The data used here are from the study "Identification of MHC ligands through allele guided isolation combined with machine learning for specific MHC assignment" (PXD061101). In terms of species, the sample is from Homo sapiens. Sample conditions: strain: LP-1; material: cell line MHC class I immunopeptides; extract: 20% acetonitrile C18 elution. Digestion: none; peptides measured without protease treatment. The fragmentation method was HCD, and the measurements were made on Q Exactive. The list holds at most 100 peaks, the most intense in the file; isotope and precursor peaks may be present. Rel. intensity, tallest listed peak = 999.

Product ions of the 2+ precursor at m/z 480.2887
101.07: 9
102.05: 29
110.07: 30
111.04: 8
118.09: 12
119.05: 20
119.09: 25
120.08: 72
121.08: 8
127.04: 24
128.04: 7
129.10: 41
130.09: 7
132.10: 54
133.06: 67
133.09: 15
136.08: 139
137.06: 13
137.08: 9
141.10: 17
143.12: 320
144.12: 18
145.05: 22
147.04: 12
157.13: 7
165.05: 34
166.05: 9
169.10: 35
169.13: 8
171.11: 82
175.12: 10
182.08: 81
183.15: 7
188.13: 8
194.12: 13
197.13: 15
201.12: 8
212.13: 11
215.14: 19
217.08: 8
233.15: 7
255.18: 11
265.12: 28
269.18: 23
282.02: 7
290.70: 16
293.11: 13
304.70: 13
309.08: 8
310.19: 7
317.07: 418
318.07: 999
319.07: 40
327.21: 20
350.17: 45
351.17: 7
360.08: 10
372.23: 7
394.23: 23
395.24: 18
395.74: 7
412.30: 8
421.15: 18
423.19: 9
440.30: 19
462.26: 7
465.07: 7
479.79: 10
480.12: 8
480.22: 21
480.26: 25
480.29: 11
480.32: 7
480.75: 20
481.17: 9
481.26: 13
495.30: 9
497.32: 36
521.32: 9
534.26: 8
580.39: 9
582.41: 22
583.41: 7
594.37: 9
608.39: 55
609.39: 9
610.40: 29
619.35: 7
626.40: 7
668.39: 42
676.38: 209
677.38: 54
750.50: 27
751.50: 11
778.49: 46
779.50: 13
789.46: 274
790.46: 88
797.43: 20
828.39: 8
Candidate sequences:
1) GIIGRIPAY [probable]
Molecular formula: C45H74N12O11; Calculated mass: 958.5600 Da; Share of listed intensity explained: 37%; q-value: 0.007; Protein match: Cadherin EGF LAG seven-pass G-type receptor 3 (CELSR3, Q9NYQ7); Position in protein: 1190-1198; Protein's organism: Homo sapiens
Peak annotations: 182.08 = y1+, 350.17 = y3+, 619.35 = y5+, 676.38 = y6+, 789.46 = y7+, 171.11 = b2+, 497.32 = b5+, 610.40 = b6+, 778.49 = b8+, 143.12 = a2+, 582.41 = a6+, 750.50 = a8+, 480.29 = precursor++, 327.21 = internal IGR, 440.30 = internal IIGR, 136.08 = immonium Y, 137.08 = immonium Y isotope, 144.12 = a2+ isotope, 351.17 = y3+ isotope, 583.41 = a6+ isotope, 677.38 = y6+ isotope, 751.50 = a8+ isotope, 779.50 = b8+ isotope, 790.46 = y7+ isotope